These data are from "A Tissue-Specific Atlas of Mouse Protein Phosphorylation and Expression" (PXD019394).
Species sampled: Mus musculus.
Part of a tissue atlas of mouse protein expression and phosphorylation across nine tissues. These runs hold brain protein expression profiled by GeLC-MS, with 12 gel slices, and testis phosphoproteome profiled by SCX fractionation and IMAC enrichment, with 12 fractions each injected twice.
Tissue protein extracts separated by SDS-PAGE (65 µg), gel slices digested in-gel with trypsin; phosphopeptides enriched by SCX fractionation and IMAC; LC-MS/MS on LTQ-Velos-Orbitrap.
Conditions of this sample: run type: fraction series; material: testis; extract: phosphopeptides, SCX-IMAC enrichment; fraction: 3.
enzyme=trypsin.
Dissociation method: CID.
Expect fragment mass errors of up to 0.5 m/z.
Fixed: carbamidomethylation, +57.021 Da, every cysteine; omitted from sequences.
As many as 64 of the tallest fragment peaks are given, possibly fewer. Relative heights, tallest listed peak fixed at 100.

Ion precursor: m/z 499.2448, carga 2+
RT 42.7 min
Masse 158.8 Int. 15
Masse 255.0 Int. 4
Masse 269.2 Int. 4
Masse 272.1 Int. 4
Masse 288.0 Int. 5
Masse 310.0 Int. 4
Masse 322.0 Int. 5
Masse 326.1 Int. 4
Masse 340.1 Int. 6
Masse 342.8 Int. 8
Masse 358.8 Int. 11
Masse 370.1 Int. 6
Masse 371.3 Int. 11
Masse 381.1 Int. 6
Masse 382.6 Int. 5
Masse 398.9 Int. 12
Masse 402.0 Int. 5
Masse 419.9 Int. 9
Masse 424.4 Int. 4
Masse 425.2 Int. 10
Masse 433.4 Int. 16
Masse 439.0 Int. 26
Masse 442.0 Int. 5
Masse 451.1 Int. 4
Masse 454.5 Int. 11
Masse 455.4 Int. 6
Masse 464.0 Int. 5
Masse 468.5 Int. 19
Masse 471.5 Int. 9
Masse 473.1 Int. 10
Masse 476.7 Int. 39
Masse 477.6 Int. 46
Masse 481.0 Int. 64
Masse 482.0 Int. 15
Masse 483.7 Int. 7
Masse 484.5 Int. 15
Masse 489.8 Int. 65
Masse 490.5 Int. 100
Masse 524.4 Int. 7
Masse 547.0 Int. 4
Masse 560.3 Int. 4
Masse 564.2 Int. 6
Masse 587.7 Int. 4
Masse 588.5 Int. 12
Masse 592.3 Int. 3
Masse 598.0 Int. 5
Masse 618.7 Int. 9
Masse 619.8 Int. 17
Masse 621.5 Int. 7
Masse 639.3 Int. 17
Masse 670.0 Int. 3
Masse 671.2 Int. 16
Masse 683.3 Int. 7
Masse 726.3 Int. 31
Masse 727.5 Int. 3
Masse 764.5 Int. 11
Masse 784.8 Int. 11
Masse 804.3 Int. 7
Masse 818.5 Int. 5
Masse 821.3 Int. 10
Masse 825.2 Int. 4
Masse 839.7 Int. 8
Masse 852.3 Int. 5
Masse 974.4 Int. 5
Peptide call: [+43.0058]-DISLSEYK
Match confidence: 0.80
Other contenders: n/a
Matched peaks: 158.8 (b(1)), 272.1 (b(2)), 310.0 (y(2)), 358.8 (b(3)), 439.0 (y(3)), 490.5 (precursor-H2O++), 639.3 (y(5)), 670.0 (b(6)-H2O), 726.3 (y(6)), 727.5 (y(6) M+1), 821.3 (y(7)-H2O)